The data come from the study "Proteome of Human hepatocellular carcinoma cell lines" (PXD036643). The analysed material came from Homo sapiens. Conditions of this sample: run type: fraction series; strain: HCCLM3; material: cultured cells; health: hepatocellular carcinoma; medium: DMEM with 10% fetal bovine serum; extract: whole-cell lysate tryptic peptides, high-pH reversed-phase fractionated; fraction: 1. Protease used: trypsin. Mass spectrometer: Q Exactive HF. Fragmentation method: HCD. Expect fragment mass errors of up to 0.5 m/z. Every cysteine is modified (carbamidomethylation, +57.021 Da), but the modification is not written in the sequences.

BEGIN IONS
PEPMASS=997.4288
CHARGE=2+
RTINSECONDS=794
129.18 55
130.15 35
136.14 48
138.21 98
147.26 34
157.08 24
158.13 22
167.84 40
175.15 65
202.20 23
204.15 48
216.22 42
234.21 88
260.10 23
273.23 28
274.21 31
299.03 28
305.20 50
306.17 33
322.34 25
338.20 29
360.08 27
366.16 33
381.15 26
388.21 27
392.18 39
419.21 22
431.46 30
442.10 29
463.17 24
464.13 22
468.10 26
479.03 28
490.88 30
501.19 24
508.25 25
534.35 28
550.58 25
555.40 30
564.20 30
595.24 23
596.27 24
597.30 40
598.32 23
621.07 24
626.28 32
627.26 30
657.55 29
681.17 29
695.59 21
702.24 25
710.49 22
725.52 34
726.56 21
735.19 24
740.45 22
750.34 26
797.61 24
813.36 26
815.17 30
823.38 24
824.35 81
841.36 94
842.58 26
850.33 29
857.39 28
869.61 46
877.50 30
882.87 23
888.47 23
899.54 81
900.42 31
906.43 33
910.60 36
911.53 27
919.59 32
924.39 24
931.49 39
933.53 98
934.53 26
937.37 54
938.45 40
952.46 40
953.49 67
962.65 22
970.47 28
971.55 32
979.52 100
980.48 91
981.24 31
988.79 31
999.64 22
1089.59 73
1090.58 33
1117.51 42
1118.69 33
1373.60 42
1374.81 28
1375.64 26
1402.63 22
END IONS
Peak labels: y1 147.26, y2 234.21, y3 305.20, y4 392.18, y5 463.17, y6 564.20, y9 899.54, y10 970.47, y14 1373.60, y19²⁺ 910.60, b2 175.15, b4 360.08, b6 534.35, b10 937.37, y1-H2O 129.18, b2-H2O 157.08, a5 419.21, a15 1402.63, p-H2O²⁺ 988.79, y9 iso1 900.42, b10 iso1 938.45
Match: SSQGSSSSTQSAPSETASASK and a sodium ion in place of a proton (+21.982 Da), position not fixed by the fragments (confidence 0.90)
Measured neutral mass: 1992.843 Da